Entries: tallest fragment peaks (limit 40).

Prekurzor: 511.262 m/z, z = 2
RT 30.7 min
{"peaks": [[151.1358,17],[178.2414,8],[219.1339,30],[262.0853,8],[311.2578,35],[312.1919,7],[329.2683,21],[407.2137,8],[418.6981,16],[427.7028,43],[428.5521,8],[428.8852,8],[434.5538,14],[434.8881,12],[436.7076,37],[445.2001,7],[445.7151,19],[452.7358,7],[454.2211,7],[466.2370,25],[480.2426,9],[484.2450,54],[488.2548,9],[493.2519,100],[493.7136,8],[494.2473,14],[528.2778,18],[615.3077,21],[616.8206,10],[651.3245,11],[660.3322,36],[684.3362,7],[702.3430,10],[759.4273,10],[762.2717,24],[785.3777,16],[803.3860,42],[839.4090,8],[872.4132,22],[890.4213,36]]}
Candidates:
1) ERELSSTSL (confidence 99%)
PTMs: none
Calculated monoisotopic mass: 1020.5088 Da
Matched intensity: 35%
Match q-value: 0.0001
Residues the ladder does not order: E1-L4
Fragment matches: 219.1339 (y2), 407.2137 (y4), 436.7076 (b8-H2O++), 445.7151 (b8++), 494.2473 (y5), 528.2778 (b4), 615.3077 (b5), 684.3362 (b6-H2O), 702.3430 (b6), 785.3777 (b7-H2O), 803.3860 (b7), 872.4132 (b8-H2O), 890.4213 (b8)

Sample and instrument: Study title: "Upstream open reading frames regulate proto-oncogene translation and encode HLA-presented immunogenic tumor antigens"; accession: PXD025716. Material from Homo sapiens was analysed. Conditions of this sample: material: CD34-enriched hematopoietic progenitor cells from mobilized blood; clinical group: benign (no hematological malignancy); extract: HLA class I peptides (W6/32 immunoaffinity); method: nano-LC-MS/MS, Orbitrap Fusion Lumos, CID, positive. The experiment did not involve protease digestion of the sample. Fragmented using CID.